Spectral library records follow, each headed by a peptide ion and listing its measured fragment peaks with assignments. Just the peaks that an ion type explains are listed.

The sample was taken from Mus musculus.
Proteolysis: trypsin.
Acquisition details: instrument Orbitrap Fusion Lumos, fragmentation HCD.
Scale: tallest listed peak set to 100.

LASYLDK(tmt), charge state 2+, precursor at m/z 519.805
136.0758 [28] (imm. Y)
157.1336 [26] (a2)
159.0765 [4] (internal AS)
185.1285 [34] (b2)
201.1232 [1] (internal LD-CO)
223.1078 [53] (internal SY-CO)
229.1184 [2] (internal LD)
230.1703 [18] (cleaved tag)
249.1599 [8] (internal YL-CO)
251.1028 [12] (internal SY)
254.1501 [16] (b3-H2O)
272.1607 [14] (b3)
277.1550 [2] (internal YL)
304.1295 [8] (internal ASY-H2O)
322.1400 [2] (internal ASY)
346.1765 [2] (internal SYL-H2O)
359.2495 [2] (y1-NH3)
364.1871 [3] (internal SYL)
376.2761 [76] (y1)
407.2291 [3] (a4)
417.2137 [2] (b4-H2O)
435.2241 [1] (b4)
473.2928 [2] (y2-H2O)
474.2764 [1] (y2-NH3)
491.3031 [100] (y2)
586.3763 [2] (y3-H2O)
604.3871 [95] (y3)
767.4500 [21] (y4)
836.4718 [3] (y5-H2O)
854.4818 [33] (y5)
907.5070 [1] (y6-H2O)
925.5186 [10] (y6)
Estimated confidence: 99%

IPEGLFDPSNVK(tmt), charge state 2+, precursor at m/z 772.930
120.0808 [28] (imm. F)
183.1491 [22] (a2)
211.1441 [24] (b2)
230.1701 [73] (cleaved tag)
284.1241 [86] (internal PEG)
299.1348 [12] (internal PSN)
300.1553 [8] (internal EGL)
340.1867 [7] (b3)
369.2133 [56] (a4)
376.2758 [100] (y1)
397.2082 [58] (b4)
398.2036 [7] (internal PSNV)
475.3441 [31] (y2)
544.2766 [11] (internal PEGLF)
589.3871 [35] (y3)
659.3033 [39] (internal PEGLFD)
676.4189 [38] (y4)
755.4608 [16] (y5-H2O)
756.4442 [9] (y5-NH3)
888.4980 [61] (y6)
1035.5659 [50] (y7)
1205.6702 [22] (y9)
1334.7094 [11] (y10)
Estimated confidence: 99%

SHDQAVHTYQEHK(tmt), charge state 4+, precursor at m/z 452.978
136.0757 [15] (imm. Y)
197.1031 [13] (a2)
225.0980 [55] (b2)
230.1701 [51] (cleaved tag)
257.1710 [30] (y2^2)
315.1298 [10] (internal DQA)
376.2759 [100] (y1)
377.2090 [9] (y4-NH3^2)
381.1513 [9] (internal HDQ)
468.1844 [15] (b4)
513.3348 [57] (y2)
521.2116 [9] (b5-H2O)
539.2220 [31] (b5)
638.2896 [12] (b6)
642.3772 [11] (y3)
770.4368 [12] (y4)
Estimated confidence: 99%